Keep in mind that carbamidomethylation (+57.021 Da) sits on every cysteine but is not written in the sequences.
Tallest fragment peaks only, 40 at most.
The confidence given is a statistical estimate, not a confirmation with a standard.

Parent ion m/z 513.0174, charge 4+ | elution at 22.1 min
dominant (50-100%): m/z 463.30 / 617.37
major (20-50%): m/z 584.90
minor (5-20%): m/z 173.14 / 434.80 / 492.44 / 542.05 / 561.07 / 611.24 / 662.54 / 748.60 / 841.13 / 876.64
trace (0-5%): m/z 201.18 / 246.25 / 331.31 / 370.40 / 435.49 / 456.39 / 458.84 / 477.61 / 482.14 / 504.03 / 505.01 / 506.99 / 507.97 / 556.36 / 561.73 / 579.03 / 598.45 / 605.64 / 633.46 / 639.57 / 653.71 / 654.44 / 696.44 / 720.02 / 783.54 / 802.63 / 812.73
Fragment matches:
173.14  a2+
201.18  b2+
434.80  y7++
504.03  y4+
542.05  y9++ or y14+++
561.07  y15+++
584.90  y16+++
598.45  y10++
611.24  b7+
617.37  y17+++
662.54  y11++
720.02  y12++
748.60  y13++
841.13  y15++
876.64  y16++
Assignment: TVPAGKGDQIVDAHREEAR
Estimated confidence: firm, 99%
Modified residues: none; Formula: C85H141N29O30; Calculated mass: 2048.0399 Da; Precursor error: +0.3 ppm; Explained intensity: 63%; Cleavages seen: 9 of 18; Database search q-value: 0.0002; Order not shown by the fragments: T1-V2, G5-K6, I10-D12, A13-R15, E16-R19

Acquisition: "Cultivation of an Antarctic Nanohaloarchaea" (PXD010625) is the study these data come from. Sample details: run type: fraction series; organism: Candidatus Nanohaloarchaeum antarcticus with Halorubrum lacusprofundi (enrichment co-culture); material: cells (whole cell protein extract); extract: SDS-PAGE gel slice, in-gel trypsin digest; fraction: gel slice 52-95 kDa. The protease here was trypsin. Instrument of acquisition: Orbitrap Fusion Lumos. Fragment tolerance: 0.5 m/z.